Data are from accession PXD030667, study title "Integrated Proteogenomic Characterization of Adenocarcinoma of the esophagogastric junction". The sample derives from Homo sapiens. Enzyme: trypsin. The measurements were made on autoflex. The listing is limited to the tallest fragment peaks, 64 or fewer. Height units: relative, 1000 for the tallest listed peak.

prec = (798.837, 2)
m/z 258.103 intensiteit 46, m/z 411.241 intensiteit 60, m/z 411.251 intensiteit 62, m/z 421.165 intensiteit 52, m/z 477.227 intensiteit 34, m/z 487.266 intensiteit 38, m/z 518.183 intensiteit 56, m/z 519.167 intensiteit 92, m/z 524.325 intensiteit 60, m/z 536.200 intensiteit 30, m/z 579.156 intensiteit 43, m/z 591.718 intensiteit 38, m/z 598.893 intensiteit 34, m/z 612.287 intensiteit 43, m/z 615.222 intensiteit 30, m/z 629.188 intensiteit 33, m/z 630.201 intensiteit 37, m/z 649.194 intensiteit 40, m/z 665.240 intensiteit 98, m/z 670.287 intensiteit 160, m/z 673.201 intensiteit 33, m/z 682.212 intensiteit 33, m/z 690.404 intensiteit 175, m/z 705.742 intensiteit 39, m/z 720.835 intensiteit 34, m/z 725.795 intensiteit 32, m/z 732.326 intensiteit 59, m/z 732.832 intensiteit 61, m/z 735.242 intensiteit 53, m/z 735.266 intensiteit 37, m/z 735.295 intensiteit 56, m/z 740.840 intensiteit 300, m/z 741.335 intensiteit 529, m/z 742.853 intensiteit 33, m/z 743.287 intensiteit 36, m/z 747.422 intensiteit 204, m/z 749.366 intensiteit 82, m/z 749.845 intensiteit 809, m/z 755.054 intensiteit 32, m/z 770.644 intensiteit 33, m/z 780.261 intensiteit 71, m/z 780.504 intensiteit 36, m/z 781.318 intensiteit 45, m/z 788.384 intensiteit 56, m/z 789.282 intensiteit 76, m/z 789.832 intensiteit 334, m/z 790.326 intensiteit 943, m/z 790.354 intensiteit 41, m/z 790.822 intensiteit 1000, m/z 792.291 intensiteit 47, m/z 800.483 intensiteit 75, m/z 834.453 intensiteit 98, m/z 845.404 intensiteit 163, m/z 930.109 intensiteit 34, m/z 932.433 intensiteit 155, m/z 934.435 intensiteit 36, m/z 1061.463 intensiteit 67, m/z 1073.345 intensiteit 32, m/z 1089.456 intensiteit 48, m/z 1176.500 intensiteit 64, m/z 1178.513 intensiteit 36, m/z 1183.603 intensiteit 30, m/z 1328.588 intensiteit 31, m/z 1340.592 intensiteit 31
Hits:
- QEYDESGPS[Phospho]IVHR (confident)
Formula: C64H98N19O27P
Calculated mass: 1595.6617 Da
Intensity explained: 66%
Backbone bonds with an ion: 8 of 12
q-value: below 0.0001
Stretches of unproven order: Q1-E2, P8-S9, V11-R13
Ion assignments:
ion	m/z
b2	258.103
y3	411.251
b3	421.165
b4-H2O	518.183
b4-NH3	519.167
y4	524.325
b4	536.200
b5	665.240
y11^2	670.287
y6-H3PO4	690.404
y12-H2O^2	725.795
b6-NH3	735.242
y7-H3PO4	747.422
p-H3PO4^2	749.845
y6	788.384
p-H2O^2	789.832
p-NH3^2	790.326
p-NH3^2 isotope	790.822
y8-H3PO4	834.453
y7	845.404
y8	932.433
y9	1061.463
b9	1073.345
y10	1176.500